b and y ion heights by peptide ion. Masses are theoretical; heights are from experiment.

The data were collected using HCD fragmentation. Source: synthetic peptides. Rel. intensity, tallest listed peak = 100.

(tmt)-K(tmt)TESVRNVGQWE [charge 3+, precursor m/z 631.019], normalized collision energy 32
148.060	18	y1
294.218	13	b1++
334.140	25	y2
409.263	13	b3++
452.779	4	b4++
502.313	4	b5++
580.364	10	b6++
587.428	6	b1
637.385	7	b7++
686.919	7	b8++
715.430	24	b9++
779.459	100	b10++
872.499	15	b11++
1074.533	7	y9
1304.623	4	y11

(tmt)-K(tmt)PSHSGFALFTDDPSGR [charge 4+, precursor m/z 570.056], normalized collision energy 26
208.616	7	y4++
266.130	2	y5++
319.172	3	y3
332.539	2	b5+++
351.547	6	b6+++
374.167	8	y7++
400.569	23	b7+++
416.225	60	y4
424.248	99	b8+++
447.701	11	y8++
454.790	6	b4++
461.943	50	b9+++
498.306	3	b5++
504.243	2	y9++
510.966	16	b10+++
526.816	5	b6++
531.252	20	y5
544.648	12	b11+++
582.991	10	b12+++
600.351	18	b7++
621.333	10	b13+++
635.869	93	b8++
646.279	33	y6
692.411	100	b9++
747.327	49	y7
765.945	21	b10++
816.469	2	b11++
894.395	24	y8
931.496	3	b13++
1007.479	4	y9
1078.516	1	y10

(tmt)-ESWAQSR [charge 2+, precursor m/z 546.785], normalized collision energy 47
175.119	100	y1
262.151	22	y2
359.213	55	b1
390.210	10	y3
446.245	93	b2
461.247	17	y4
632.324	74	b3
647.326	9	y5
703.361	38	b4
734.358	37	y6
831.420	7	b5

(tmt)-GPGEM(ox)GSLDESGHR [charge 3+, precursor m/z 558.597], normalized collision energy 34
175.119	16	y1
228.619	4	y4++
287.192	8	b1
293.141	4	y5++
312.178	5	y2
350.654	11	y6++
369.199	15	y3
384.244	2	b2
407.196	15	y7++
441.266	31	b3
450.712	6	y8++
456.231	42	y4
479.223	7	y9++
552.741	7	y10++
570.308	96	b4
585.274	42	y5
700.301	100	y6
717.344	16	b5
774.365	14	b6
813.385	42	y7
861.397	20	b7
900.417	11	y8
957.438	25	y9
974.481	2	b8
1089.508	2	b9

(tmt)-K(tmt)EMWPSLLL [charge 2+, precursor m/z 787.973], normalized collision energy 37
245.186	6	y2
517.299	45	b4++
542.355	4	y5
565.825	13	b5++
587.428	4	b1
609.341	100	b6++
665.883	41	b7++
716.471	8	b2
722.425	13	b8++
847.511	14	b3
1033.590	13	b4
1217.675	5	b6
1330.759	2	b7

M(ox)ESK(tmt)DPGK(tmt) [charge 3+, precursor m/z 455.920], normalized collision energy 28
265.679	50	y3++
277.085	10	b2
323.192	2	y4++
361.191	5	b4++
364.117	2	b3
376.276	15	y1
418.705	21	b5++
433.297	30	y2
501.821	13	y5++
530.350	100	y3
545.337	46	y6++
609.858	11	y7++
645.377	9	y4
836.402	8	b5

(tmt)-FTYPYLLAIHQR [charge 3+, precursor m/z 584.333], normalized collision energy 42
175.119	17	y1
220.622	10	y3++
277.164	4	y4++
303.178	11	y2
312.682	3	y5++
369.224	1	y6++
377.239	15	b1
440.236	22	y3
478.286	46	b2
553.320	20	y4
624.358	41	y5
641.350	100	b3
737.442	32	y6
850.526	14	y7
901.466	27	b5
1013.589	4	y8
1014.550	7	b6
1110.642	1	y9